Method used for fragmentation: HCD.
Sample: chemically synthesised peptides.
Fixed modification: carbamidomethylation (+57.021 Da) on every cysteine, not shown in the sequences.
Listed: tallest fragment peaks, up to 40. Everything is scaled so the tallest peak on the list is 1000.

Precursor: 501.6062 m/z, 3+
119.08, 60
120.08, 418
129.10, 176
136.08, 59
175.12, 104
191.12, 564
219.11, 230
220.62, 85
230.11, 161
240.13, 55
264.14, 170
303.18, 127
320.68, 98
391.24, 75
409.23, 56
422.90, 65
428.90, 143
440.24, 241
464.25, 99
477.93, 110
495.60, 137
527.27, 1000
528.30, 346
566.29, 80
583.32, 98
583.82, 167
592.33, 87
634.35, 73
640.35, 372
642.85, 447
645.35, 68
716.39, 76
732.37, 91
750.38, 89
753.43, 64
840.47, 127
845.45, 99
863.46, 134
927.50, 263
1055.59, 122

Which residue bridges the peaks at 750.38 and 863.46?
The match is leucine or isoleucine (L/I): gap 113.08, residue mass 113.08.

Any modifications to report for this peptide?
No, none.

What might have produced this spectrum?
AFTQKSSLISHQR
ID confidence: high
Next best: none found

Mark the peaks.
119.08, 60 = ?
120.08, 418 = imm(F)
129.10, 176 = ?
136.08, 59 = ?
175.12, 104 = y1
191.12, 564 = a2
219.11, 230 = b2
220.62, 85 = y3²⁺
230.11, 161 = internal TQ
240.13, 55 = ?
264.14, 170 = y4²⁺
303.18, 127 = y2
320.68, 98 = y5²⁺
391.24, 75 = ?
409.23, 56 = ?
422.90, 65 = ?
428.90, 143 = y11³⁺
440.24, 241 = y3
464.25, 99 = y8²⁺
477.93, 110 = y12³⁺
495.60, 137 = prec-H2O³⁺
527.27, 1000 = y4
528.30, 346 = y9²⁺
566.29, 80 = ?
583.32, 98 = y10-H2O²⁺
583.82, 167 = y10-NH3²⁺
592.33, 87 = y10²⁺
634.35, 73 = ?
640.35, 372 = y5
642.85, 447 = y11²⁺
645.35, 68 = ?
716.39, 76 = y12²⁺
732.37, 91 = b7-H2O
750.38, 89 = b7
753.43, 64 = y6
840.47, 127 = y7
845.45, 99 = b8-H2O
863.46, 134 = b8
927.50, 263 = y8
1055.59, 122 = y9